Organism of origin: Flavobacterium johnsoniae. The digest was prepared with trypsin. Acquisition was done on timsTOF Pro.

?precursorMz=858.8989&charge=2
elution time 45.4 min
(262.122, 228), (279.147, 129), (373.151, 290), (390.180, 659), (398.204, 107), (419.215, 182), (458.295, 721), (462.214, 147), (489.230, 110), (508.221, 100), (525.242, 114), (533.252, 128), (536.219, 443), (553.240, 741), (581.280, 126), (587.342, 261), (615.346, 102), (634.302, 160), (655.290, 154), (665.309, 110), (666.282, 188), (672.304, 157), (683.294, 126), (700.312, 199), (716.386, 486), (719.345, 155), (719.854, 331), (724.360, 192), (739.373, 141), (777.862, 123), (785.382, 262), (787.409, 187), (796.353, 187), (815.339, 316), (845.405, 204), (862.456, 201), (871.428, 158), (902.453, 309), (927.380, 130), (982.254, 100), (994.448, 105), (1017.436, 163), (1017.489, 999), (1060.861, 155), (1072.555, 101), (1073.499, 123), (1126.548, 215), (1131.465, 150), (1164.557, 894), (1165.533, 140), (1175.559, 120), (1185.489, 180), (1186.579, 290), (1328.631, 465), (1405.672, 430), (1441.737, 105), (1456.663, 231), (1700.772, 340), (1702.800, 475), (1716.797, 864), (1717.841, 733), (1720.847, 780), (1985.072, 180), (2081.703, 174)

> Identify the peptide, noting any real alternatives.
FNQYFDWEEPLTK (0.99)

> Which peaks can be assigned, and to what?
262.122,b2
373.151,b3-NH3
390.180,b3
458.295,y4
536.219,b4-NH3
553.240,b4
587.342,y5
683.294,b5-NH3
700.312,b5
716.386,y6
719.345,y11-H2O 2+
815.339,b6
902.453,y7
1017.489,y8
1164.557,y9
1716.797,prec

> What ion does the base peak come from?
m/z 1017.489: y8, the last 8 residues (DWEEPLTK), charge 1+.